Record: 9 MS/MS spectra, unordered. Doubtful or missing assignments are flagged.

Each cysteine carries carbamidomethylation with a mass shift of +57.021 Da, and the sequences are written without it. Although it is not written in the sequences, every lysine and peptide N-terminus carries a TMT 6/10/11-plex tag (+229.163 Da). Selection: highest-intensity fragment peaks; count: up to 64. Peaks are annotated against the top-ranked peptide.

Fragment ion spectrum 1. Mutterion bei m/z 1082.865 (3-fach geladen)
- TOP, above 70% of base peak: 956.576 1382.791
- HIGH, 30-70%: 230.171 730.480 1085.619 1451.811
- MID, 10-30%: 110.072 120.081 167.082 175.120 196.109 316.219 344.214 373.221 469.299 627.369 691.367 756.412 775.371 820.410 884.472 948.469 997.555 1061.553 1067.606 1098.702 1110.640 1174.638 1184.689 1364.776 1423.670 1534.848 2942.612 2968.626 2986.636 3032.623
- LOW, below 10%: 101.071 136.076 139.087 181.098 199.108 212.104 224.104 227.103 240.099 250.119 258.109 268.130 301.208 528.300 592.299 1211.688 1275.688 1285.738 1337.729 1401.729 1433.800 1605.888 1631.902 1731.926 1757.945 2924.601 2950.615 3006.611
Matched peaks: {"y1 +R": 175.120, "y3 +PT": 373.221, "y4 +K": 730.480, "y6 +PE": 956.576, "y7 +E": 1085.619, "y8 +V": 1184.689, "y9 +T": 1285.738, "y10 +P": 1382.791, "b1 +N": 344.214, "b3 +M[Oxidation]T": 592.299, "b4 +V": 691.367, "b5 +E": 820.410, "b6 +Q": 948.469, "b7 +L": 1061.553, "b8 +L": 1174.638, "b9 +T": 1275.688, "y7-H2O": 1067.606, "y10-H2O": 1364.776, "y11-H3PO4": 1451.811, "b3-CH4SO": 528.300, "b4-CH4SO": 627.369, "b5-CH4SO": 756.412, "b6-CH4SO": 884.472, "b7-CH4SO": 997.555, "b8-CH4SO": 1110.640, "b9-CH4SO": 1211.688, "b11-H3PO4": 1401.729, "a1": 316.219, "int(PT-H2O)": 181.098, "int(PT)": 199.108, "int(EP)": 227.103, "int(EQ-H2O)": 240.099, "int(EQ)": 258.109, "immonium Q": 101.071, "cleaved tag": 230.171}
Putative peptide: NM[Oxidation]TVEQLLTGS[Phospho]PTS[Phospho]PTVEPEKPTR
Confidence in the match: 75%
Competing matches: NM[Oxidation]TVEQLLTGSPT[Phospho]S[Phospho]PTVEPEKPTR (20%)
The fragments leave the site open.

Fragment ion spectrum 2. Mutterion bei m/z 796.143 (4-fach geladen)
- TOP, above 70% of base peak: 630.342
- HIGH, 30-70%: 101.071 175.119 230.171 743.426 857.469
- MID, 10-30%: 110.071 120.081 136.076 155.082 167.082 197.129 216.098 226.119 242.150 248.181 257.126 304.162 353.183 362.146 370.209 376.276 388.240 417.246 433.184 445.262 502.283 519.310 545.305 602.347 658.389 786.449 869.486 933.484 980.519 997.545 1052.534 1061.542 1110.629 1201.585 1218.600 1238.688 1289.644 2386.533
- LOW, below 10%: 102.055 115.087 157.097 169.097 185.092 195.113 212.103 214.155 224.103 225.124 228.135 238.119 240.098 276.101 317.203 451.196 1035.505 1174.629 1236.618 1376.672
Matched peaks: {"y1 +R": 175.119, "y2 +E": 304.162, "y3 +L": 417.246, "y4 +Q": 545.305, "y5 +L": 658.389, "y6 +Q": 786.449, "y7 +M[Oxidation]": 933.484, "y8 +Q": 1061.542, "y9 +L": 1174.629, "b1 +S": 317.203, "b2 +A": 388.240, "b3 +G": 445.262, "b4 +G": 502.283, "b5 +Q": 630.342, "b6 +L": 743.426, "b7 +N": 857.469, "y7-CH4SO": 869.486, "y8-CH4SO": 997.545, "y9-CH4SO": 1110.629, "y10-CH4SO": 1238.688, "a5": 602.347, "int(QLQ)": 370.209, "immonium Q": 101.071, "immonium E": 102.055, "cleaved tag": 230.171}
Putative peptide: SAGGQLNSS[Phospho]GPSASQLQQLQM[Oxidation]QLQLER
Confidence in the match: 35%
Competing matches: SAGGQLNSSGPS[Phospho]ASQLQQLQM[Oxidation]QLQLER (20%); SAGGQLNS[Phospho]SGPSASQLQQLQM[Oxidation]QLQLER (20%); SAGGQLNSSGPSAS[Phospho]QLQQLQM[Oxidation]QLQLER (20%)
The fragments leave the site open.

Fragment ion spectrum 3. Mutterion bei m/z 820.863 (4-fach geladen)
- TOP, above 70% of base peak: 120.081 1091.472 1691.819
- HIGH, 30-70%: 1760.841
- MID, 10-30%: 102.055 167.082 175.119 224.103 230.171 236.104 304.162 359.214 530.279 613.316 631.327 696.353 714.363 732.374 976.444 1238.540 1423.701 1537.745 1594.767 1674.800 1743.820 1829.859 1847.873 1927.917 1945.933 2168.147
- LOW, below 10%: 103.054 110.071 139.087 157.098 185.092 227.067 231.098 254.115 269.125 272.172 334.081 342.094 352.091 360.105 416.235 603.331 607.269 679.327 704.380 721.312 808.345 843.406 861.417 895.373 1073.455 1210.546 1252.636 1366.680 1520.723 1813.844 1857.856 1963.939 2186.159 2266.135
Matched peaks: {"y1 +R": 175.119, "y2 +E": 304.162, "y5 +SSE": 607.269, "y6 +N": 721.312, "y7 +S": 808.345, "y8 +S": 895.373, "y9 +K": 1252.636, "y10 +N": 1366.680, "y11 +G": 1423.701, "y12 +N": 1537.745, "y13 +G": 1594.767, "y14 +P": 1691.819, "b1 +E": 359.214, "b2 +G": 416.235, "b3 +N": 530.279, "b4 +T": 631.327, "b5 +T": 732.374, "b6 +E": 861.417, "b7 +D": 976.444, "b8 +D": 1091.472, "b9 +F": 1238.540, "y12-NH3": 1520.723, "y14-NH3": 1674.800, "y15-H3PO4": 1760.841, "y16-H3PO4": 1847.873, "b4-H2O": 613.316, "b5-H2O": 714.363, "b6-H2O": 843.406, "b8-H2O": 1073.455, "a4": 603.331, "a5": 704.380, "a9": 1210.546, "int(PS-CO)": 157.098, "int(PS-H2O)": 167.082, "int(PS)": 185.092, "int(TE)": 231.098, "int(PGN)": 269.125, "int(PSS[Phospho]-H2O)": 334.081, "int(EDD-H2O)": 342.094, "int(PSS[Phospho])": 352.091, "int(EDD)": 360.105, "immonium E": 102.055, "immonium F": 120.081, "cleaved tag": 230.171}
Putative peptide: EGNTTEDDFPSS[Phospho]PGNGNKSSNSSEER
Confidence in the match: 85%
Competing matches: EGNTTEDDFPS[Phospho]SPGNGNKSSNSSEER (15%)
The fragments leave the site open.

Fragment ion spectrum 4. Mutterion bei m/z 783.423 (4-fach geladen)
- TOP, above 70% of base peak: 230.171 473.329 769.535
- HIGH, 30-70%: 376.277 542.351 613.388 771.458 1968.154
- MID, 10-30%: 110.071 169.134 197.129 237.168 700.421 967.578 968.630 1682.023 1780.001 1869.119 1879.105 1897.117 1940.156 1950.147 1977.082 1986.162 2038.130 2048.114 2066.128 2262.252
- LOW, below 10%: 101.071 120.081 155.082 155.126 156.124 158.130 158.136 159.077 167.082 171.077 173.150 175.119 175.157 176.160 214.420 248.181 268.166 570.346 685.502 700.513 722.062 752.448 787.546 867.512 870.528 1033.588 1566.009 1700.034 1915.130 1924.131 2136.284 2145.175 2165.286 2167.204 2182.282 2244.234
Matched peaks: {"y1 +K": 376.277, "y2 +P": 473.329, "y2(2+)": 237.168, "b2 +LK": 700.513, "b3 +S[Phospho]": 867.512, "b9": 1780.001, "b13": 2066.128, "b15 +PV": 2262.252, "y3-H3PO4": 542.351, "y4-H3PO4": 613.388, "y5-H3PO4": 700.421, "y6-H3PO4": 771.458, "y7-H3PO4": 870.528, "y8-H3PO4": 967.578, "b3-H3PO4": 769.535, "b5-H2O": 1033.588, "b9-H3PO4": 1682.023, "b12-H3PO4": 1897.117, "b12-H2O": 1977.082, "b13-H3PO4": 1968.154, "b13-H2O": 2048.114, "b14-H2O": 2145.175, "b15-H2O": 2244.234, "a13": 2038.130, "int(GT)": 159.077, "int(PV-CO)": 169.134, "int(PV)": 197.129, "int(APV)": 268.166, "immonium Q": 101.071, "cleaved tag": 230.171}
Putative peptide: LKS[Phospho]PSQKQDGGTAPVASAS[Phospho]PK
Confidence in the match: 85%
Competing matches: LKSPS[Phospho]QKQDGGTAPVASAS[Phospho]PK (10%)
The fragments leave the site open.

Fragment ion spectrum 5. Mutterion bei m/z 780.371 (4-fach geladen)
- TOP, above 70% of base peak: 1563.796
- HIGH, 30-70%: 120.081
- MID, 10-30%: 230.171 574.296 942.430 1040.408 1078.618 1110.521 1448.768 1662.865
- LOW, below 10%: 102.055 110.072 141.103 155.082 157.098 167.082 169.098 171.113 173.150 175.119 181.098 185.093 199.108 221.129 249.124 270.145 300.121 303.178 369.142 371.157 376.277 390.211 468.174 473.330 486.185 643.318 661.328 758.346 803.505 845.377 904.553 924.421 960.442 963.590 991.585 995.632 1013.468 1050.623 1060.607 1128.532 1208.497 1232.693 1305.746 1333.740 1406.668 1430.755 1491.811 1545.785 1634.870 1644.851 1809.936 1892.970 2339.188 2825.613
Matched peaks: {"y1 +R": 175.119, "y2 +Q": 303.178, "y3 +S": 390.211, "y5 +PS": 574.296, "y9": 1040.408, "y11 +PA": 1208.497, "b3 +SKE": 803.505, "b4 +T": 904.553, "b5 +S": 991.585, "b6 +S": 1078.618, "b8 +PG": 1232.693, "b9 +T": 1333.740, "b10 +D": 1448.768, "b11 +D": 1563.796, "b12 +V": 1662.865, "b13 +F": 1809.936, "y6-H3PO4": 643.318, "y7-H3PO4": 758.346, "y8-H3PO4": 845.377, "y9-H3PO4": 942.430, "y10-H3PO4": 1013.468, "y11-H3PO4": 1110.521, "b6-H2O": 1060.607, "b10-H2O": 1430.755, "b11-H2O": 1545.785, "b12-H2O": 1644.851, "b14-H2O": 1892.970, "a5": 963.590, "a6": 1050.623, "a9": 1305.746, "a12": 1634.870, "int(PA-CO)": 141.103, "int(PG)": 155.082, "int(SP-CO)": 157.098, "int(SP-H2O)": 167.082, "int(PA)": 169.098, "int(TP-CO)": 171.113, "int(TP-H2O)": 181.098, "int(SP)": 185.093, "int(TP)": 199.108, "int(FT-CO)": 221.129, "int(FT)": 249.124, "int(TPA)": 270.145, "int(PSD)": 300.121, "int(PGTD)": 371.157, "int(PGTDD)": 486.185, "immonium E": 102.055, "immonium F": 120.081, "cleaved tag": 230.171}
Putative peptide: SKETSSPGTDDVFTPAPSDS[Phospho]PSSQR
Confidence in the match: 85%
Competing matches: SKETSSPGTDDVFTPAPS[Phospho]DSPSSQR (15%)
The fragments leave the site open.

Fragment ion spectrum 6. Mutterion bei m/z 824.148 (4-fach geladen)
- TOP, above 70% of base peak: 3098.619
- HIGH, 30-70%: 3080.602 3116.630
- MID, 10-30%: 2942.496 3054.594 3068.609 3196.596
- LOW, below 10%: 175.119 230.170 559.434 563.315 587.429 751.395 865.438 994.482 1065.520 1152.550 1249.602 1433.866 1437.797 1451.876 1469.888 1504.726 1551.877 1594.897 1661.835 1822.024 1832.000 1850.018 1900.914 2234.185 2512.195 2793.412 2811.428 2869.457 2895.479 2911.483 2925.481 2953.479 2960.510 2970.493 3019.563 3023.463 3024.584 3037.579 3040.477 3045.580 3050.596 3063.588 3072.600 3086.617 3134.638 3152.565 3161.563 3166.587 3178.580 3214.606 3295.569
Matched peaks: {"y1 +R": 175.119, "y5": 563.315, "y7 +ST": 751.395, "y9 +GG": 865.438, "y10 +E": 994.482, "y11 +A": 1065.520, "y12 +S": 1152.550, "y13 +P": 1249.602, "y16 +PGT": 1504.726, "b1 +K": 587.429, "y20-H3PO4": 1900.914, "a1": 559.434, "cleaved tag": 230.170}
Putative peptide: KPS[Phospho]GGSSRGNS[Phospho]RPGTPSAEGGSTSSTLR
Confidence in the match: 30%
Competing matches: KPSGGS[Phospho]SRGNS[Phospho]RPGTPSAEGGSTSSTLR (10%); KPS[Phospho]GGS[Phospho]SRGNSRPGTPSAEGGSTSSTLR (10%); KPS[Phospho]GGSS[Phospho]RGNSRPGTPSAEGGSTSSTLR (10%)
The fragments leave the site open.

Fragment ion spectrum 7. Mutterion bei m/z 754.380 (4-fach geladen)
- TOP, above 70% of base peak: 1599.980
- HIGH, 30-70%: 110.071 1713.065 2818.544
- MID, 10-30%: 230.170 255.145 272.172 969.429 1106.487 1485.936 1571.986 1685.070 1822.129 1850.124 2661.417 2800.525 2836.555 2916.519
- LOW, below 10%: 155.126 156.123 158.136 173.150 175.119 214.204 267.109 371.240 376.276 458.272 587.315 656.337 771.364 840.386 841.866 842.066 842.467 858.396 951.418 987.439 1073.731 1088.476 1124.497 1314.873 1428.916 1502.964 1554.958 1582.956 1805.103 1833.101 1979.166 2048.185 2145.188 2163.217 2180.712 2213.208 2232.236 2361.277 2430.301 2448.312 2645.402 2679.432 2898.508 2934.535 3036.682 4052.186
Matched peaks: {"y1 +R": 175.119, "y2 +P": 272.172, "y3 +V": 371.240, "y4 +S": 458.272, "y5 +E": 587.315, "b3 +KKE": 1073.731, "b5 +IQ": 1314.873, "b6 +N": 1428.916, "b7 +G": 1485.936, "b8 +N": 1599.980, "b9 +L": 1713.065, "b10 +H": 1850.124, "b11 +E": 1979.166, "y2-NH3": 255.145, "y6-H3PO4": 656.337, "y7-H3PO4": 771.364, "b8-NH3": 1582.956, "b10-NH3": 1833.101, "b12-H3PO4": 2048.185, "b13-H3PO4": 2163.217, "a8": 1571.986, "a9": 1685.070, "a10": 1822.129, "int(HE)": 267.109, "immonium H": 110.071, "cleaved tag": 230.170}
Putative peptide: KKEIQNGNLHES[Phospho]DS[Phospho]ESVPR
Confidence in the match: 99%
Competing matches: none

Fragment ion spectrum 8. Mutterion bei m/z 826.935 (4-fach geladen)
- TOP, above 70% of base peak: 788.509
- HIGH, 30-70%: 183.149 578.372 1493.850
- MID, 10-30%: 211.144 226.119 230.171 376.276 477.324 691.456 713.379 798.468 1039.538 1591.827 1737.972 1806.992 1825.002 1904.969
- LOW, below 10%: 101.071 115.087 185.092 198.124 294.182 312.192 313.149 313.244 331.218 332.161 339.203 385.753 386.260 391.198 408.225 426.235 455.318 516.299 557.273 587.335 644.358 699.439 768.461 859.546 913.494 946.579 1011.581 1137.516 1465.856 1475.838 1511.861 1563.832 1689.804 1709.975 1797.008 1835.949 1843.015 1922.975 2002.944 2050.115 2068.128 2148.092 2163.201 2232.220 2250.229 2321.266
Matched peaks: {"y1 +K": 376.276, "y2 +T": 477.324, "y3 +T": 578.372, "y4 +I": 691.456, "y5 +P": 788.509, "y6 +A": 859.546, "y7 +S": 946.579, "b1 +T": 331.218, "b3 +GQ": 516.299, "b4 +A": 587.335, "b5 +G": 644.358, "b12": 1689.804, "y5-H2O(2+)": 385.753, "b6-H3PO4": 713.379, "b8-H3PO4": 913.494, "b10-H3PO4": 1137.516, "b12-H3PO4": 1591.827, "b14-H3PO4": 1835.949, "b15-H3PO4": 1922.975, "b15-H2O": 2002.944, "b17-H3PO4": 2148.092, "int(PI-CO)": 183.149, "int(SP)": 185.092, "int(PQ-CO)": 198.124, "int(PI)": 211.144, "int(PQ)": 226.119, "int(PIT-H2O)": 294.182, "int(PIT)": 312.192, "int(SPQ)": 313.149, "int(PFS)": 332.161, "int(PQL)": 339.203, "int(SPQL)": 426.235, "int(PK)": 455.318, "int(PFSPQ)": 557.273, "int(PKPF)": 699.439, "immonium Q": 101.071, "cleaved tag": 230.171}
Putative peptide: TGQAGS[Phospho]LSGS[Phospho]PKPFSPQLSAPITTK
Confidence in the match: 75%
Competing matches: TGQAGSLS[Phospho]GS[Phospho]PKPFSPQLSAPITTK (20%)
The fragments leave the site open.

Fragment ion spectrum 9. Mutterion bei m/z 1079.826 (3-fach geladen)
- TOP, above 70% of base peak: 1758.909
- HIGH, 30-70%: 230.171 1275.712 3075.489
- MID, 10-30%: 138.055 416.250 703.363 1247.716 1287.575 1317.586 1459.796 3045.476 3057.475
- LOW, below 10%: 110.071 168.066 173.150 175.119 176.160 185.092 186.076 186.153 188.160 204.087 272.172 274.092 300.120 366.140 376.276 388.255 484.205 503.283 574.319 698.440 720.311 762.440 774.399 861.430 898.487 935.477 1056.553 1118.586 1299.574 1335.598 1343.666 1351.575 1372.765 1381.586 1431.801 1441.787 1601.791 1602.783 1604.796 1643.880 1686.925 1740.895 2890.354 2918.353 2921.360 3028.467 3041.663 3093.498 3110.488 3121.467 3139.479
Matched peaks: {"y1 +R": 175.119, "b1 +W": 416.250, "b2 +S": 503.283, "b3 +A": 574.319, "b4 +E": 703.363, "b5 +A": 774.399, "b6 +S": 861.430, "b8 +GK": 1275.712, "b9 +P": 1372.765, "b10 +S": 1459.796, "b12 +PS": 1643.880, "b13 +D": 1758.909, "y14-H3PO4": 1381.586, "b10-H2O": 1441.787, "b13-H2O": 1740.895, "a1": 388.255, "a8": 1247.716, "a10": 1431.801, "int(PSD)": 300.120, "int(PSPSD)": 484.205, "cleaved tag": 230.171}
Putative peptide: WSAEASGKPSPSDPGSGTATM[Oxidation]MNS[Phospho]SSR
Confidence in the match: 15%
Competing matches: WSAEASGKPSPSDPGS[Phospho]GTATM[Oxidation]MNSSSR (15%); WSAEASGKPSPSDPGSGTATM[Oxidation]MNSSS[Phospho]R (10%); WSAEASGKPSPSDPGSGTATM[Oxidation]MNSS[Phospho]SR (10%)
The fragments leave the site open.

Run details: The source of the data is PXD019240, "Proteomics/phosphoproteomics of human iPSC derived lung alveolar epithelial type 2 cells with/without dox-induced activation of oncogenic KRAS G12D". Taxonomy: Homo sapiens. The protease used was trypsin. Measurements were performed with Q Exactive HF-X as the instrument. Peaks come from MaxQuant's processed lists, in which most multiply charged fragments are given as 1+.